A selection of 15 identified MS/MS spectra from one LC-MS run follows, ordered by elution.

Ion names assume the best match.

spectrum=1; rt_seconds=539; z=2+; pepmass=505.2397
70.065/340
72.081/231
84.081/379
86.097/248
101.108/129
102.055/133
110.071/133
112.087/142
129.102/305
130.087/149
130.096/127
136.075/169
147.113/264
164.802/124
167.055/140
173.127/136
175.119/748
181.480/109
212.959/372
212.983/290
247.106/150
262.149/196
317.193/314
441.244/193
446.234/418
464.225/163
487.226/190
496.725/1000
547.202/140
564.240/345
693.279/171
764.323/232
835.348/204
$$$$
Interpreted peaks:
mz,ion
175.119,y1 +R
317.193,y3 +AA
446.234,y4 +E
564.240,b4
693.279,b5 +E
764.323,b6 +A
835.348,b7 +A
496.725,parent-NH3++
102.055,imm E
112.087,imm R-NH3
136.075,imm Y
Top candidate: RYEDEAAR
Confidence: probable, 95%
Other possibilities: none found
Modifications: none
Measured neutral mass: 1008.465 Da

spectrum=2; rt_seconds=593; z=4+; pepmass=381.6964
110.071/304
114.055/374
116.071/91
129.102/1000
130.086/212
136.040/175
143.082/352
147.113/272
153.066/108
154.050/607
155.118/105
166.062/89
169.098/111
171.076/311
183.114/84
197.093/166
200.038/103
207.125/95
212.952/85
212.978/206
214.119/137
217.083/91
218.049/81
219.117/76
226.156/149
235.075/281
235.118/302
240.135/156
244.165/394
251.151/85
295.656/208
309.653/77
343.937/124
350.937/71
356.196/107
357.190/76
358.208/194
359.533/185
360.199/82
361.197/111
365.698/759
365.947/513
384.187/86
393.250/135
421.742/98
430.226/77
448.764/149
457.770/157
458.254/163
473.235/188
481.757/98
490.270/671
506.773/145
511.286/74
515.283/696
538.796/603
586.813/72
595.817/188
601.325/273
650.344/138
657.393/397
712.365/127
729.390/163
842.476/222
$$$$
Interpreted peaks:
mz,ion
147.113,y1 +K
244.165,y2 +P
358.208,y3 +N
473.235,y4 +D
601.325,y5 +K
729.390,y6 +Q
842.476,y7 +I
421.742,y7++
490.270,y8++ +H
538.796,y9++ +P
359.533,y9+++
595.817,y10++ +N
235.075,b2 +SM(ox)
129.102,y1-H2O
130.086,y1-NH3
226.156,y2-H2O
712.365,y6-NH3
356.196,y6-H2O++
481.757,y8-NH3++
586.813,y10-H2O++
171.076,b2-CH4SO
384.187,b4-CH4SO
365.698,parent-CH4SO++++
110.071,imm H
365.947,parent-CH4SO++++ iso1
Top candidate: SM(ox)VNPHIQKDNPK
Confidence: confident, 99%
Other possibilities: none found
Modifications: oxidation on M2
Measured neutral mass: 1522.756 Da

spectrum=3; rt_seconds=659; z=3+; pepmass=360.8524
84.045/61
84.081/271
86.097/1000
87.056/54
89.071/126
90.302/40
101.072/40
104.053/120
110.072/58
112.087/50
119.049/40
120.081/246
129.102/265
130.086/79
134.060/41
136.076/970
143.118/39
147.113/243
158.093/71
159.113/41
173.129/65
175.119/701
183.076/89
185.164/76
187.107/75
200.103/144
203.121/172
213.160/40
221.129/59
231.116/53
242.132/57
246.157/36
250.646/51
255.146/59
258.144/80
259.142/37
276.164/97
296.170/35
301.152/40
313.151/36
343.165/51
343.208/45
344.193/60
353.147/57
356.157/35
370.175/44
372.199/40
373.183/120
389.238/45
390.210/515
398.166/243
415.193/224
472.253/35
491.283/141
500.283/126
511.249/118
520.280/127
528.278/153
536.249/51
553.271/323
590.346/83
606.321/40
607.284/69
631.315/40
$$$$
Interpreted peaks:
mz,ion
175.119,y1 +R
276.164,y2 +T
390.210,y3 +N
553.271,y4 +Y
301.152,b3 +KGD
415.193,b4 +N
528.278,b5 +I
158.093,y1-NH3
259.142,y2-NH3
372.199,y3-H2O
373.183,y3-NH3
536.249,y4-NH3
398.166,b4-NH3
511.249,b5-NH3
500.283,a5
84.081,imm K-NH3
86.097,imm L/I
87.056,imm N
112.087,imm R-NH3
136.076,imm Y
Top candidate: KGDNIYNTR
Confidence: confident, 99%
Other possibilities: none found
Modifications: none
Measured neutral mass: 1079.535 Da

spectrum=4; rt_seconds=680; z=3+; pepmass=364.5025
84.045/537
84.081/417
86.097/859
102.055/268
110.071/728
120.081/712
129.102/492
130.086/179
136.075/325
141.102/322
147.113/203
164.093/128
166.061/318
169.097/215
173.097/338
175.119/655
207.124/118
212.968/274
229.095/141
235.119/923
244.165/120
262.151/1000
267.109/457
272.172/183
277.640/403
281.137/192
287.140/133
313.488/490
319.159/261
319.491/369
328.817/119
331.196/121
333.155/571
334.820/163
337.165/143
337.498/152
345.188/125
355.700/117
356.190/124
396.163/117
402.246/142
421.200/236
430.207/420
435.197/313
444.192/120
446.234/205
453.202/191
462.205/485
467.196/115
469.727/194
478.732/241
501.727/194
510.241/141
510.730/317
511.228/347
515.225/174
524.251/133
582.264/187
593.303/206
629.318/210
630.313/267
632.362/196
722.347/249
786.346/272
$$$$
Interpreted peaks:
mz,ion
175.119,y1 +R
262.151,y2 +S
786.346,y6
462.205,y7++ +H
510.730,y8++ +P
169.097,b2 +AP
435.197,b4 +HE
582.264,b5 +F
345.188,y3-H2O
173.097,y3-H2O++
446.234,y4-CH4SO
593.303,y5-CH4SO
722.347,y6-CH4SO
430.207,y7-CH4SO++
453.202,y7-H2O++
478.732,y8-CH4SO++
501.727,y8-H2O++
141.102,a2
511.228,PHEF internal
84.045,imm E-H2O
102.055,imm E
110.071,imm H
120.081,imm F
Top candidate: APHEFM(ox)TSR
Confidence: confident, 99%
Other possibilities: none found
Modifications: oxidation on M6
Measured neutral mass: 1090.486 Da

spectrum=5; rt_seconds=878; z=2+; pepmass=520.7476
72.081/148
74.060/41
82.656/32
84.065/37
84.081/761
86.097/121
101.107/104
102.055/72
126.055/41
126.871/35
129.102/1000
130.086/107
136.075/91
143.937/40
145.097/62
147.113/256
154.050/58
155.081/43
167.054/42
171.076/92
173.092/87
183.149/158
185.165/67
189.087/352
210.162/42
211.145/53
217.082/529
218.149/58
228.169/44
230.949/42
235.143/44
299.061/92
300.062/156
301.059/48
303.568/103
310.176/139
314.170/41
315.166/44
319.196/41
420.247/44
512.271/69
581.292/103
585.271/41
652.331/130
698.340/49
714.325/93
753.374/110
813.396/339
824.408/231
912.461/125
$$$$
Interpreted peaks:
mz,ion
147.113,y1 +K
310.176,y2 +Y
581.292,y5 +AAE
652.331,y6 +A
753.374,y7 +T
824.408,y8 +A
217.082,b2 +SE
129.102,y1-H2O
130.086,y1-NH3
189.087,a2
315.166,ATAA internal
74.060,imm T
84.081,imm K-NH3
101.107,imm K
102.055,imm E
136.075,imm Y
Top candidate: SEATAAAEYK
Confidence: confident, 99%
Other possibilities: none found
Modifications: none
Measured neutral mass: 1039.481 Da

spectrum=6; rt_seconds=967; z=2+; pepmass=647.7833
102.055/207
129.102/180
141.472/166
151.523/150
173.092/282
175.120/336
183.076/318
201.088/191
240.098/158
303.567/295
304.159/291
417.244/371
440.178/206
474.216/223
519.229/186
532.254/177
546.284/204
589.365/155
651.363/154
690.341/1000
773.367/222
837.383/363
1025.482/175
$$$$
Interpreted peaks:
mz,ion
175.120,y1 +R
304.159,y2 +E
417.244,y3 +L
546.284,y4 +E
690.341,y6 +GS
837.383,y7 +M(ox)
201.088,b2 +EA
474.216,y8-H2O++
183.076,b2-H2O
440.178,b4-H2O
102.055,a1
173.092,a2
Top candidate: EAEQM(ox)GSELER
Confidence: confident, 99%
Other possibilities: none found
Modifications: oxidation on M5
Measured neutral mass: 1293.552 Da

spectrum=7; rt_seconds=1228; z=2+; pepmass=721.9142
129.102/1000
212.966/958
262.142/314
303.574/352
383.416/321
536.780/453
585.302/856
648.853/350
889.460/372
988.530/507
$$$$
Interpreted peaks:
mz,ion
262.142,y2 +DK
889.460,y7
988.530,y8 +V
648.853,b11++
129.102,y1-H2O
Top candidate: KLNVVEQEKIDK
Confidence: probable, 90%
Other possibilities: none found
Modifications: none
Measured neutral mass: 1441.814 Da

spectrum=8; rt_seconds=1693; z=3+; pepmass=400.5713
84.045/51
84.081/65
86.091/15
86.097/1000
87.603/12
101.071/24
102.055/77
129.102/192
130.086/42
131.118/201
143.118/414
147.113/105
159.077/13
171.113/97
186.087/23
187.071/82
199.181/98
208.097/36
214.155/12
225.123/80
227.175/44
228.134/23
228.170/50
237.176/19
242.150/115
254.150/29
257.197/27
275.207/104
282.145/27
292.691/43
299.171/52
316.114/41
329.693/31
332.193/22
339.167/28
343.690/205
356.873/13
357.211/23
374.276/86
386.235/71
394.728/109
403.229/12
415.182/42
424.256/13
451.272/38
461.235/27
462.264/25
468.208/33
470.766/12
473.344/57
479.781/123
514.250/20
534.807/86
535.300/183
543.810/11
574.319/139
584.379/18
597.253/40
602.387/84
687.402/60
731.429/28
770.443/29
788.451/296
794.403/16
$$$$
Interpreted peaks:
mz,ion
147.113,y1 +K
275.207,y2 +K
374.276,y3 +V
473.344,y4 +V
237.176,y4++
602.387,y5 +E
731.429,y6 +E
788.451,y7 +G
394.728,y7++
451.272,y8++ +I
479.781,y9++ +G
543.810,y10++ +Q
242.150,b2 +LQ
299.171,b3 +G
129.102,y1-H2O
130.086,y1-NH3
257.197,y2-H2O
584.379,y5-H2O
292.691,y5-H2O++
357.211,y6-H2O++
770.443,y7-H2O
534.807,y10-H2O++
535.300,y10-NH3++
225.123,b2-NH3
282.145,b3-NH3
214.155,a2
143.118,GI-CO internal
159.077,GE-CO internal
171.113,GI internal
186.087,QG internal
187.071,GE internal
228.134,GIG internal
228.170,VK internal
316.114,GEE internal
415.182,GEEV internal
84.045,imm E-H2O
84.081,imm K-NH3
86.097,imm L/I
101.071,imm Q
102.055,imm E
Top candidate: LQGIGEEVVKK
Confidence: confident, 99%
Other possibilities: none found
Modifications: none
Measured neutral mass: 1198.692 Da

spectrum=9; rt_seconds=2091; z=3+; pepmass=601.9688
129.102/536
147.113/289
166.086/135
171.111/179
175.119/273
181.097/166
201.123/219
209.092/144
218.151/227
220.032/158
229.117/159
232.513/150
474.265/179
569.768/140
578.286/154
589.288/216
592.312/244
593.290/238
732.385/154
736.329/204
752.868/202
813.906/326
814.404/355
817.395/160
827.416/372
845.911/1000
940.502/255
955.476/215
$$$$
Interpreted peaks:
mz,ion
147.113,y1 +K
218.151,y2 +A
474.265,y4 +QQ
589.288,y5 +D
736.329,y6 +M(ox)
752.868,y12++
817.395,y13++ +E
845.911,y14++ +G
171.111,b2 +IG
827.416,b7
940.502,b8 +L
129.102,y1-H2O
201.123,y2-NH3
813.906,y14-CH4SO++
814.404,y14-CH4SO++ iso1
Top candidate: IGELREELQM(ox)DQQAK
Confidence: confident, 99%
Other possibilities: none found
Modifications: oxidation on M10
Measured neutral mass: 1802.885 Da

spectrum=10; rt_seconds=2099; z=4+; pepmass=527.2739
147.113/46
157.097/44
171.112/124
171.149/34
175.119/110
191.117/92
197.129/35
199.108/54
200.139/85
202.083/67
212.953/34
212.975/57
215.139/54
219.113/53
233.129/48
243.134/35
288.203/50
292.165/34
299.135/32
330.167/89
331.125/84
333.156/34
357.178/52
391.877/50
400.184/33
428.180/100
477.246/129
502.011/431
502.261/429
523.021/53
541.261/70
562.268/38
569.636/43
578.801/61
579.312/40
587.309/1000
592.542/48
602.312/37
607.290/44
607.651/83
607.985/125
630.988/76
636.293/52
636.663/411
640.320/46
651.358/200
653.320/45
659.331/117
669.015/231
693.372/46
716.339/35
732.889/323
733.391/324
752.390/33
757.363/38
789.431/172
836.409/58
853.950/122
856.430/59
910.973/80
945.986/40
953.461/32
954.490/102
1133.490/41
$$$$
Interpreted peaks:
mz,ion
175.119,y1 +R
607.290,y5
587.309,y10++
391.877,y10+++
651.358,y11++ +K
732.889,y12++ +Y
789.431,y13++ +L
853.950,y14++ +E
569.636,y14+++
910.973,y15++ +N
607.651,y15+++
954.490,y16++ +S
636.663,y16+++
669.015,y17+++ +P
502.011,y17++++
199.108,b2 +TP
400.184,b4 +SN
578.801,y10-NH3++
171.112,a2
523.021,parent-NH3++++
202.083,SN internal
215.139,EL-CO internal
243.134,EL internal
292.165,YK internal
299.135,PSN internal
331.125,SNE internal
357.178,NEL internal
428.180,PSNE internal
541.261,PSNEL internal
502.261,y17++++ iso1
607.985,y15+++ iso1
733.391,y12++ iso1
Top candidate: TPSNELYKPLRAEGNNFR
Confidence: confident, 99%
Other possibilities: none found
Modifications: none
Measured neutral mass: 2105.066 Da

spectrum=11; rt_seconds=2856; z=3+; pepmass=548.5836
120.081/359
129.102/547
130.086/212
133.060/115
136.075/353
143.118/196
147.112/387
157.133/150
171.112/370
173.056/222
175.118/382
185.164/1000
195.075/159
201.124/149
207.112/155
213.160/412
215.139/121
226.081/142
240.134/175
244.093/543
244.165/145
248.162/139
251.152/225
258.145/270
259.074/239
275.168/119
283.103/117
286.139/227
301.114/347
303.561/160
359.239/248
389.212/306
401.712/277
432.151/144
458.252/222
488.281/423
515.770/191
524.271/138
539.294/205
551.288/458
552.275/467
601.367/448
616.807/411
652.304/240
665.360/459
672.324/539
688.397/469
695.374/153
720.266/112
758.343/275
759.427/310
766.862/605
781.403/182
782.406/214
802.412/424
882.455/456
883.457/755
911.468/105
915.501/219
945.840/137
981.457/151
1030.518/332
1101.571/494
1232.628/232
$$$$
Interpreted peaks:
mz,ion
175.118,y1 +R
359.239,y3 +AL
488.281,y4 +E
601.367,y5 +L
688.397,y6 +S
759.427,y7 +A
758.343,y13++
259.074,b2-NH3
720.266,b6-H2O
120.081,imm F
Top candidate: QM(ox)FEGEM(ox)ASLEALR
Confidence: confident, 99%
Other possibilities: none found
Modifications: oxidation on M2 and oxidation on M7
Measured neutral mass: 1642.729 Da

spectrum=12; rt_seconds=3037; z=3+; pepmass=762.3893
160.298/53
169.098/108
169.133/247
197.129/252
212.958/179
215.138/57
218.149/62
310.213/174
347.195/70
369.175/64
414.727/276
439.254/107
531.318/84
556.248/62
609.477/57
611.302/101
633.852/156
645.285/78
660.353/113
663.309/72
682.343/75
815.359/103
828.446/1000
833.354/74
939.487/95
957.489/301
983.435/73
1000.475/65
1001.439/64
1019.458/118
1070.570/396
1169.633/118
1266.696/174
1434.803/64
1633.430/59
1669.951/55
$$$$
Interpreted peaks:
mz,ion
218.149,y2 +AK
347.195,y3 +E
531.318,y5 +AI
660.353,y6 +E
828.446,y8 +PA
414.727,y8++
957.489,y9 +E
1070.570,y10 +I
1169.633,y11 +V
1266.696,y12 +P
633.852,y12++
1434.803,y14 +PA
1019.458,b11
939.487,y9-H2O
645.285,b7-H2O
833.354,b9-H2O
1001.439,b11-H2O
169.098,PA internal
169.133,PV-CO internal
197.129,PV internal
310.213,PVI internal
369.175,PAEA internal
439.254,PVIE internal
611.302,PAEAIE internal
Top candidate: SSTSQTASTPAPVIEPAEAIEAK
Confidence: probable, 90%
Other possibilities: none found
Modifications: none
Measured neutral mass: 2284.146 Da

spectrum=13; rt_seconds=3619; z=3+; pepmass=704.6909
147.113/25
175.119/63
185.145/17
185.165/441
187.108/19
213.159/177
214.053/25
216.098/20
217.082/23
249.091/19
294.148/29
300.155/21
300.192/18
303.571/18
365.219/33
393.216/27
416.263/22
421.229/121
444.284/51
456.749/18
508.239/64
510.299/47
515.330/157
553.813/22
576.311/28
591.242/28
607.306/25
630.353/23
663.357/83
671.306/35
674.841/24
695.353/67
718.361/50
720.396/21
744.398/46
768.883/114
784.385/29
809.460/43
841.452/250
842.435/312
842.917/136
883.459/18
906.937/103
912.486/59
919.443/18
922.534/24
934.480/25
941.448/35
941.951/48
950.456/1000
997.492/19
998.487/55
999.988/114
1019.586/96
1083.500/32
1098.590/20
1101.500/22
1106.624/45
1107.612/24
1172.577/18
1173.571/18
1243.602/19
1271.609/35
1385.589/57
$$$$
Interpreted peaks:
mz,ion
147.113,y1 +K
444.284,y4 +PSL
809.460,y7 +DLH
922.534,y8 +L
1019.586,y9 +P
510.299,y9++
1106.624,y10 +S
553.813,y10++
249.091,b2 +TM(ox)
591.242,b5 +NDL
997.492,y18-NH3++
Top candidate: TM(ox)NDLSSQLSPLDLHPSLK
Confidence: probable, 90%
Other possibilities: none found
Modifications: oxidation on M2
Measured neutral mass: 2111.051 Da

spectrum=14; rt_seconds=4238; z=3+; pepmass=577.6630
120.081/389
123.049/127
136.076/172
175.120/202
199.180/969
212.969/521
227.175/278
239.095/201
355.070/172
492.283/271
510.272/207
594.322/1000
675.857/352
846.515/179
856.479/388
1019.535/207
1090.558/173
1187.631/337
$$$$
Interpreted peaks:
mz,ion
175.120,y1 +R
856.479,y7
1019.535,y8 +Y
510.272,y8++
1090.558,y9 +A
1187.631,y10 +P
594.322,y10++
227.175,b2 +LI
199.180,a2
120.081,imm F
136.076,imm Y
Top candidate: LIIGFPAYGHNFILR
Confidence: probable, 90%
Other possibilities: none found
Modifications: none
Measured neutral mass: 1729.967 Da

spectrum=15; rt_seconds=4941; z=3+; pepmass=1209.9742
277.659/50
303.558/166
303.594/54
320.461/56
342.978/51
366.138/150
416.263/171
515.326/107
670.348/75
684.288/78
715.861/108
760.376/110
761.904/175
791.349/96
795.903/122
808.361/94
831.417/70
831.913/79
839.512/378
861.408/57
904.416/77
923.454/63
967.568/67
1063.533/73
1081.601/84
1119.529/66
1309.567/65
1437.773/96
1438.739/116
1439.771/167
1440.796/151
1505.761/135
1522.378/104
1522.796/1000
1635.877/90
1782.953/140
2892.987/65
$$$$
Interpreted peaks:
mz,ion
416.263,y3 +QLR
515.326,y4 +V
839.512,y7 +PNI
967.568,y8 +Q
1081.601,y9 +N
1522.796,y13
761.904,y13++
1635.877,y14 +L
1782.953,y15 +F
808.361,b7
1063.533,b10 +LAA
1505.761,y13-NH3
791.349,b7-NH3
904.416,b8-NH3
Top candidate: MSQYANLLAAQGSIAAALAFLPENTNQPNIVQLR
Confidence: probable, 90%
Other possibilities: none found
Modifications: none
Measured neutral mass: 3626.901 Da

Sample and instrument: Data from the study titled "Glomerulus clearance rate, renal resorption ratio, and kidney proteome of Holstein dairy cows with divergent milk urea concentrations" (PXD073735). The biological material was derived from Bos taurus. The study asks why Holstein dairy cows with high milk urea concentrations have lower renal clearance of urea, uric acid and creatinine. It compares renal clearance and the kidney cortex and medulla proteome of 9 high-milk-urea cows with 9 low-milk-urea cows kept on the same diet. Recorded for this sample: strain: German Holstein; material: kidney cortex and medulla; medium: total mixed ration, 15% crude protein. Digestion enzyme: trypsin. Data were collected on Q Exactive HF.